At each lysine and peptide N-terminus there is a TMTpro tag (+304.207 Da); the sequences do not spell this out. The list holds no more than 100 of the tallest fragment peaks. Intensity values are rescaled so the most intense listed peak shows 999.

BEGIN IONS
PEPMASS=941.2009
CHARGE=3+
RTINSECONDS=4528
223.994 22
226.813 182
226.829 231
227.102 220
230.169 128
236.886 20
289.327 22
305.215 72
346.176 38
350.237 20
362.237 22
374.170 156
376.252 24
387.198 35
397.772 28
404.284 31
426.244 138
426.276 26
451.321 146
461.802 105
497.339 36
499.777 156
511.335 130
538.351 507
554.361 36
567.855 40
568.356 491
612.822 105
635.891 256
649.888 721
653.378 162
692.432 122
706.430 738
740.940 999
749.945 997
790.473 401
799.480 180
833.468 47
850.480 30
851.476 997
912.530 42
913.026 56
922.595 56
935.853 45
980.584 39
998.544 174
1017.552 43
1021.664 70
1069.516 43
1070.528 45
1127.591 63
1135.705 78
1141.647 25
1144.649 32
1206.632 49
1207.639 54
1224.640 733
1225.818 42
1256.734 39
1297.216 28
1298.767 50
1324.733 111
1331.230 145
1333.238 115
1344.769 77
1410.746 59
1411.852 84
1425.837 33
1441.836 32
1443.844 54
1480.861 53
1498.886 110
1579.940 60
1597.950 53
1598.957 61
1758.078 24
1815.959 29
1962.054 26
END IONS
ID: GKGAVNYLSVPEFPTDSK (prob. 0.99)
Calculated monoisotopic mass: 2820.5843 Da
Explained intensity: 81%
Bond coverage: 15 of 17
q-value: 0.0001
Precursor neutral mass: 2820.581 Da
Order not fixed by the main ion series: G3-A4, P14-T15
Marked peaks:
m/z 227.10: internal PE
m/z 305.22: tag ion
m/z 346.18: internal FPT
m/z 362.24: b1
m/z 374.17: internal PEF
m/z 397.77: b2²⁺
m/z 426.24: y5²⁺
m/z 451.32: y1
m/z 461.80: b4²⁺
m/z 499.78: y6²⁺
m/z 511.34: b5²⁺
m/z 538.35: y2
m/z 568.36: b6²⁺
m/z 612.82: y8²⁺
m/z 649.89: b7²⁺
m/z 653.38: y3
m/z 706.43: b8²⁺
m/z 740.94: b9-H2O²⁺
m/z 749.95: b9²⁺
m/z 790.47: b10-H2O²⁺
m/z 799.48: b10²⁺
m/z 833.47: y5-H2O
m/z 851.48: y5
m/z 912.53: b12²⁺
m/z 913.03: b12²⁺ 13C
m/z 922.60: b4
m/z 998.54: y6
m/z 1021.66: b5
m/z 1127.59: y7
m/z 1135.71: b6
m/z 1206.63: y8-H2O
m/z 1207.64: y8-H2O 13C
m/z 1224.64: y8
m/z 1298.77: b7
m/z 1410.75: y10
m/z 1411.85: b8
m/z 1480.86: b9-H2O
m/z 1498.89: b9
m/z 1579.94: b10-H2O
m/z 1597.95: b10
m/z 1598.96: b10 13C

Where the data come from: The protein sample was treated with trypsin for digestion. MS/MS acquired on Orbitrap Fusion Lumos.